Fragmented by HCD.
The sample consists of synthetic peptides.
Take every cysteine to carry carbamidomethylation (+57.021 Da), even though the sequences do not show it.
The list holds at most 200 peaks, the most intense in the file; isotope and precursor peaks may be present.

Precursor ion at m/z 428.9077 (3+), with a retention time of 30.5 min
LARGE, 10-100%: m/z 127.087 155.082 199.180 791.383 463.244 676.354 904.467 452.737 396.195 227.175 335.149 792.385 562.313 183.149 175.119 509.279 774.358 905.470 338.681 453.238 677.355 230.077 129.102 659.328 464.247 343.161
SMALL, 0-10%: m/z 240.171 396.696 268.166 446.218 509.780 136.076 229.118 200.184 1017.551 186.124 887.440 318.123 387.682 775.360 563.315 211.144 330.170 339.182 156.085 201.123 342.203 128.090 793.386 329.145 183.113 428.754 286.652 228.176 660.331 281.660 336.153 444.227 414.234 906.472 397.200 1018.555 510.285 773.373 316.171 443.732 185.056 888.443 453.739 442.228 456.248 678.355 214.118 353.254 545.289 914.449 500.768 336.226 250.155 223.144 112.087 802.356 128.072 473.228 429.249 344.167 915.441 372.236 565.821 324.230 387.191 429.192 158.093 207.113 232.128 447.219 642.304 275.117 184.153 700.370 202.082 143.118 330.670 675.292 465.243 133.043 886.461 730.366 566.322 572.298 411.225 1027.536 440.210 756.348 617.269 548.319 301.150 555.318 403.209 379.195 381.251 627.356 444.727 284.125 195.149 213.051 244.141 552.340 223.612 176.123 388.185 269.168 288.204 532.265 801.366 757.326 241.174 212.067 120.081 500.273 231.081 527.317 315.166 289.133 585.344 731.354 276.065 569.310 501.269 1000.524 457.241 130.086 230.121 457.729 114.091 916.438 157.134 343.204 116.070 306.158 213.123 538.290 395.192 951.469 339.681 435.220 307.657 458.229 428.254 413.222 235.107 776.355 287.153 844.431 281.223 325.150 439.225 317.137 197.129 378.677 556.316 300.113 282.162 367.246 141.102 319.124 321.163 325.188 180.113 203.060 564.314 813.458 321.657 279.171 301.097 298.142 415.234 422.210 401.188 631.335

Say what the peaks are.
112.087 is Imm-R-NH3 | 127.087 is a2 | 128.090 is a2 iso1 | 133.043 is Imm-C(cam) | 155.082 is b2 | 156.085 is b2 iso1 | 158.093 is y1-NH3 | 175.119 is y1 | 176.123 is y1 iso1 | 183.149 is int(PI-CO) | 184.153 is int(PI-CO) iso1 | 186.124 is int(NV-CO) | 199.180 is int(IL-CO) | 200.184 is int(IL-CO) iso1 | 201.123 is int(LD-CO) | 202.082 is int(DN-CO) | 211.144 is int(PI) | 214.118 is int(NV) | 223.612 is y3-NH3++ | 227.175 is int(IL) | 228.176 is int(IL) iso1 | 229.118 is int(LD) | 230.077 is int(DN) | 230.121 is int(LD) iso1 | 231.081 is int(DN) iso1 | 232.128 is y3++ | 240.171 is a3 | 241.174 is a3 iso1 | 250.155 is b3-H2O | 268.166 is b3 | 269.168 is b3 iso1 | 281.660 is y4++ | 282.162 is y4++ iso1 | 289.133 is int(KC) | 317.137 is y2-H2O | 318.123 is y2-NH3 | 319.124 is y2-NH3 iso1 | 324.230 is int(PIL) | 329.145 is int(DNV) | 330.170 is y5-NH3++ | 330.670 is y5-NH3++ iso1 | 335.149 is y2 | 336.153 is y2 iso1 | 338.681 is y5++ | 339.182 is y5++ iso1 | 339.681 is y5++ iso2 | 342.203 is int(LLD) | 343.161 is int(LDN) | 343.204 is int(LLD) iso1 | 344.167 is int(LDN) iso1 | 353.254 is a4 | 381.251 is b4 | 387.191 is y6-H2O++ | 387.682 is y6-NH3++ | 388.185 is y6-NH3++ iso1 | 396.195 is y6++ | 396.696 is y6++ iso1 | 397.200 is y6++ iso2 | 442.228 is int(LDNV) | 443.732 is y7-H2O++ | 444.227 is y7-NH3++ | 444.727 is y7-NH3++ iso1 | 446.218 is y3-NH3 | 447.219 is y3-NH3 iso1 | 452.737 is y7++ | 453.238 is y7++ iso1 | 453.739 is y7++ iso2 | 456.248 is int(LLDN) | 457.241 is int(DNVK) | 463.244 is y3 | 464.247 is y3 iso1 | 500.273 is y8-H2O++ | 500.768 is y8-NH3++ | 501.269 is y8-NH3++ iso1 | 509.279 is y8++ | 509.780 is y8++ iso1 | 510.285 is y8++ iso2 | 545.289 is y4-NH3 | 552.340 is int(PILLD) | 562.313 is y4 | 563.315 is y4 iso1 | 564.314 is y4 iso2 | 565.821 is y9++ | 566.322 is y9++ iso1 | 659.328 is y5-NH3 | 660.331 is y5-NH3 iso1 | 676.354 is y5 | 677.355 is y5 iso1 | 678.355 is y5 iso2 | 773.373 is y6-H2O | 774.358 is y6-NH3 | 775.360 is y6-NH3 iso1 | 791.383 is y6 | 792.385 is y6 iso1 | 793.386 is y6 iso2 | 886.461 is y7-H2O | 887.440 is y7-NH3 | 888.443 is y7-NH3 iso1 | 904.467 is y7 | 905.470 is y7 iso1 | 906.472 is y7 iso2 | 1000.524 is y8-NH3 | 1017.551 is y8 | 1018.555 is y8 iso1

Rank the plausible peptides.
GPILLDNVKCR - almost certain

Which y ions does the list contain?
y1, y2, y3, y4, y5, y6, y7, y8 and y9.